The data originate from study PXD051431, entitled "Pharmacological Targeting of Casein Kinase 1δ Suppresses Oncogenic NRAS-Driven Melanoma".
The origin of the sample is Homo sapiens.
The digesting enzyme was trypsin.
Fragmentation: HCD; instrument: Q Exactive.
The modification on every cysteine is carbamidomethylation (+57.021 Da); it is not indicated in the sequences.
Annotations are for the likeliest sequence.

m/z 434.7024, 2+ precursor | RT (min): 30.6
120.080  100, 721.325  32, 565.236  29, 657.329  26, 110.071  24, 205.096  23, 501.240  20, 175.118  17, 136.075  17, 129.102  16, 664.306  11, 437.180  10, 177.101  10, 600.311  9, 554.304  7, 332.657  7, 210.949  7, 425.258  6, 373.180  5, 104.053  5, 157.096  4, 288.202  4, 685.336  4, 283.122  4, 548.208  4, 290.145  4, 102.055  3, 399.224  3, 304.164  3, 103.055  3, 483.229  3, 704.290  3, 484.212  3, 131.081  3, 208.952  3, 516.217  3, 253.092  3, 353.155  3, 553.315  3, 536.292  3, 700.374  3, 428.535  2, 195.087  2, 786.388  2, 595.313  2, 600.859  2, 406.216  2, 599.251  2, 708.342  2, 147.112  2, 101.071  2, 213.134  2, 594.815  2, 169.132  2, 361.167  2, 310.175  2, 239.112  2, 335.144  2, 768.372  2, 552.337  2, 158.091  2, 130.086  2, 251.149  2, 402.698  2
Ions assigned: 175.118 y1 +R, 290.145 y2 +D, 437.180 y3 +M[+15.9949], 565.236 y4 +Q, 283.122 y4²⁺, 664.306 y5 +V, 332.657 y5²⁺, 721.325 y6 +G, 361.167 y6²⁺, 205.096 b2 +FG, 304.164 b3 +V, 158.091 y1-NH3, 373.180 y3-CH4SO, 501.240 y4-CH4SO, 548.208 y4-NH3, 600.311 y5-CH4SO, 657.329 y6-CH4SO, 177.101 a2, 129.102 internal GV-CO, 157.096 internal GV, 101.071 Imm-Q, 104.053 Imm-M, 120.080 Imm-F
Proposed peptide: FGVQM[+15.9949]DR
Confidence in the match: 0.99
Mods: oxidation on M5
Calculated monoisotopic mass: 867.3909 Da
Error: -0.7 ppm
Intensity explained: 70%
Bond coverage: 6 of 6
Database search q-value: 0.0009
Measured neutral mass: 867.390 Da
Order not shown by the fragments: none